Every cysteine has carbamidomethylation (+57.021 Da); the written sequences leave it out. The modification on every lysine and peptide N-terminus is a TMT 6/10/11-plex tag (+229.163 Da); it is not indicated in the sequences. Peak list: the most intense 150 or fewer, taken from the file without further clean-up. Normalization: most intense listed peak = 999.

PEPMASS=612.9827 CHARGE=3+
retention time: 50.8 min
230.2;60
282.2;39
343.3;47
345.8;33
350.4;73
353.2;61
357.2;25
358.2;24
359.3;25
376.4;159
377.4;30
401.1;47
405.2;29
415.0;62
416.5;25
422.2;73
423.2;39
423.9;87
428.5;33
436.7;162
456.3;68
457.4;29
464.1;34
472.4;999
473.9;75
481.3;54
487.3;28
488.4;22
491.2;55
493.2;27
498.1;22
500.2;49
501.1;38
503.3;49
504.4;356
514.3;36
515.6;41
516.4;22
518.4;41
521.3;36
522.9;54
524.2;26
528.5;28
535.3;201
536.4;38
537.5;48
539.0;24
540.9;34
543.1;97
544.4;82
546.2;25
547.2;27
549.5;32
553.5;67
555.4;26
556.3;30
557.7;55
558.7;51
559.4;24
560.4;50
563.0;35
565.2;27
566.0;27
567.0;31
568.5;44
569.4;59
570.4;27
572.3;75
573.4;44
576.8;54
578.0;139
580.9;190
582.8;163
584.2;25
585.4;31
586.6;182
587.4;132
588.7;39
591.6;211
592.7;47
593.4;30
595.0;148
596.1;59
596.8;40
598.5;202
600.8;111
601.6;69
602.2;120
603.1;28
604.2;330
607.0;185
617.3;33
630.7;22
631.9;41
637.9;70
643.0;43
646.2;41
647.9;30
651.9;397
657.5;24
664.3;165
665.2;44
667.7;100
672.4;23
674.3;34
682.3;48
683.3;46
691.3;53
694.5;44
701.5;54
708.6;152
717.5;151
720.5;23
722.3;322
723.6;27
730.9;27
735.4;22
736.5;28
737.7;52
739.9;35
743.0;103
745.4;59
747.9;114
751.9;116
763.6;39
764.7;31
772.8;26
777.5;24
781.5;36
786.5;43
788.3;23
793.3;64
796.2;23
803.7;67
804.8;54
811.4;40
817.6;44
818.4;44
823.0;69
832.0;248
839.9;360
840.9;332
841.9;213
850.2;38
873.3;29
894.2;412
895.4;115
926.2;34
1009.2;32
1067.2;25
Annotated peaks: y3 +SCR (422.2), y4 +I (535.3), y5 +E (664.3), y6 +E (793.3), y7 +T (894.2), y12^2 (747.9), b1 +I (343.3), b2 +L (456.3), b6^2 (472.4), b9^2 +TEE (651.9), b10^2 +I (708.6), b11^2 +S (751.9), b12^2 +C (832.0), b11-18^2 (743.0), precursor-18^3 (607.0), b2 isotope (457.4), y4 isotope (536.4), y5 isotope (665.2)
Putative IDs:
- ILSREDTEEISCR (0.99)
PTMs: only the fixed ones
Monoisotopic mass: 1835.9250 Da
Precursor mass error: +0.7 ppm
Bond coverage: 9 of 12
Precursor neutral mass: 1835.926 Da
Residues whose order the peaks leave open: S3-D6

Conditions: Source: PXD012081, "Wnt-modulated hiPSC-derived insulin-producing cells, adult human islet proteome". The analysed material came from Homo sapiens. Peptides were produced with trypsin as the protease. These are CID spectra acquired on Orbitrap Fusion. Low-resolution MS/MS; allow 0.5 m/z on fragment masses.